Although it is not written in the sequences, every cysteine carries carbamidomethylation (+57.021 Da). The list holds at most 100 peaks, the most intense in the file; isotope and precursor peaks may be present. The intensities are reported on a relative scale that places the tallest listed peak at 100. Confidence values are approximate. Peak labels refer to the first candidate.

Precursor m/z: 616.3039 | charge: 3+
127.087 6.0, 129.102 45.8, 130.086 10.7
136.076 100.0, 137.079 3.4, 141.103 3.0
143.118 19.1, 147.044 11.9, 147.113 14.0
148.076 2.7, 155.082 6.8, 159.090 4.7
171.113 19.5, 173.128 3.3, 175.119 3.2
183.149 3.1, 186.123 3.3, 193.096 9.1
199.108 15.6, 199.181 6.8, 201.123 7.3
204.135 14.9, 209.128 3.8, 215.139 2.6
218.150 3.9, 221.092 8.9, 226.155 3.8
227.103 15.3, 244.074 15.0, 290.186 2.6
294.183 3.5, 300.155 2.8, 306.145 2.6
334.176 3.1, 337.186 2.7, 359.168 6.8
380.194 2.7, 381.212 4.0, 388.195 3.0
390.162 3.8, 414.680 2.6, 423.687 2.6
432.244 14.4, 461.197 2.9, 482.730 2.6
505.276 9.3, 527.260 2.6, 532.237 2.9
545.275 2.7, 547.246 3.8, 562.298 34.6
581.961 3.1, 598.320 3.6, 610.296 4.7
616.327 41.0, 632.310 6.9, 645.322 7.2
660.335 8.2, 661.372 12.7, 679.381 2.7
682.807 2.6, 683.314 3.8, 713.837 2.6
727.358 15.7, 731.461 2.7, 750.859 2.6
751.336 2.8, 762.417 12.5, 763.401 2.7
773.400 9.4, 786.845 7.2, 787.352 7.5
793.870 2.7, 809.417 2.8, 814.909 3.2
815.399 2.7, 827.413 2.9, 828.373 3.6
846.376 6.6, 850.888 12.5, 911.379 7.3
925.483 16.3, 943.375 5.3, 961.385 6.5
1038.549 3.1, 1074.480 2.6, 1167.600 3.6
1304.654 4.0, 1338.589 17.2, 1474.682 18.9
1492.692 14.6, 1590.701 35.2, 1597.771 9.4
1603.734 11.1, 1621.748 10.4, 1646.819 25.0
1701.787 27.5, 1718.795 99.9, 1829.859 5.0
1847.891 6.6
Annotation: [(129.10, "y1-H2O"), (130.09, "y1-NH3"), (136.08, "immonium Y"), (137.08, "immonium Y 13C"), (143.12, "internal AV-CO"), (147.11, "y1"), (171.11, "internal AV"), (199.11, "internal PE-CO"), (201.12, "y2-NH3"), (209.13, "b2-NH3"), (218.15, "y2"), (226.16, "b2"), (227.10, "internal PE"), (306.15, "internal YAA"), (337.19, "b3-H2O"), (381.21, "y3"), (390.16, "internal PEY"), (414.68, "y7-H2O(2+)"), (423.69, "y7(2+)"), (532.24, "internal PEYAA"), (610.30, "precursor-H2O(3+)"), (645.32, "internal PEYAAL"), (660.34, "b6"), (679.38, "y6"), (828.37, "y7-H2O"), (846.38, "y7"), (850.89, "b15(2+)"), (943.38, "y8-H2O"), (961.39, "y8"), (1074.48, "y9"), (1474.68, "y13-H2O"), (1492.69, "y13"), (1603.73, "y14-H2O"), (1621.75, "y14"), (1701.79, "y15-NH3"), (1718.80, "y15")]
Proposed peptide: KPEYAALIDEAVQYAK + a potassium ion in place of a proton (+37.956 Da) (site open)
Conf.: 90%
Lower-ranked matches: none close
Source protein: Transaldolase (BJF96_g5255, A0A444RSW9)
Protein positions: 46-61
Taxon: Verticillium dahliae
Precursor neutral mass: 1845.890 Da

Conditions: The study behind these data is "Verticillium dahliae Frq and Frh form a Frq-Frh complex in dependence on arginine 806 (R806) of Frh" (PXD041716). The sample material stems from Verticillium dahliae JR2. Conditions of this sample: strain: JR2; material: mycelium; medium: simulated xylem medium; time: 2 days; extract: GFP pull-down eluate. Proteins were digested with trypsin. The instrument used was Q Exactive HF. Peaks come from MaxQuant's processed lists, in which most multiply charged fragments are given as 1+.